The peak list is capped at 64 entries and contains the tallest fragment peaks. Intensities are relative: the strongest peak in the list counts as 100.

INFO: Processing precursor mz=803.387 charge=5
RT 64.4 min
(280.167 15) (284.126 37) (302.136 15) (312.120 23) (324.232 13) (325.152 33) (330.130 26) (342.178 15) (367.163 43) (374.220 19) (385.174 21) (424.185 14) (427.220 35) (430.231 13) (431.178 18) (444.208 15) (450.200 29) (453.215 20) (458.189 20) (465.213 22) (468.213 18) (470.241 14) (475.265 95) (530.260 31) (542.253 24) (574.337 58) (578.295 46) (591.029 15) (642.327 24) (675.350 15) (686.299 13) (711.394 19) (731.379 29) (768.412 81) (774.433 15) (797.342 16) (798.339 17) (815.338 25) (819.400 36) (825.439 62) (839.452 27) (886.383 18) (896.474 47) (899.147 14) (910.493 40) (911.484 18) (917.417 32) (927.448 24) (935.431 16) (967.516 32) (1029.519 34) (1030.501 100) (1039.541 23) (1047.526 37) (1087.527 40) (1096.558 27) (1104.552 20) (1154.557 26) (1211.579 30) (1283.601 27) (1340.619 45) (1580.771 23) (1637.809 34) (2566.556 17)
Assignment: QAAAQPHTEIPEGTTAEEAGIGDTPSLEDEAAGH[+57.0215]VTQAR
How sure: 25%
Not ruled out: QAAAQPHTEIPEGTTAEEAGIGDTPSLEDE[+57.0215]AAGHVTQAR (confidence 5%)
Localization is not certain.
Marked peaks (best match): 1030.501 b10-17; 475.265 y4; 768.412 y6; 825.439 y7; 574.337 y5; 896.474 y8; 578.295 internal-PHTEI; 1340.619 y12; 284.126 internal-PEG; 1047.526 b10; 819.400 y15(2+); 427.220 internal-PSLE; 1029.519 b10-18; 1637.809 y15; 325.152 b4-17; 917.417 b9-17; 967.516 y9; 1211.579 y11; 1096.558 y10; 330.130 internal-AEE; 927.448 y17(2+); 542.253 internal-PSLED; 312.120 internal-AEE-18; 465.213 internal-PHTE; 385.174 internal-PEGT; 453.215 b5-17; 374.220 y3; 431.178 internal-TAEE; 675.350 internal-PHTEIP; 302.136 internal-TAE; 342.178 b4; 470.241 b5

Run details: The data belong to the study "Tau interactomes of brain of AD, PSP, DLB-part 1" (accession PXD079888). Sample species: Homo sapiens. Misfolded tau aggregates were immunoprecipitated from postmortem brain of patients with Alzheimer's disease, progressive supranuclear palsy and dementia with Lewy bodies to compare disease-specific tau interactomes. PBS-soluble and sarkosyl-soluble brain fractions were pulled down with the misfolded-tau antibody T18 and quantified by label-free LC-MS/MS, with each sample injected twice. The digesting enzyme was trypsin. The fragmentation method was HCD, and the measurements were made on Q Exactive.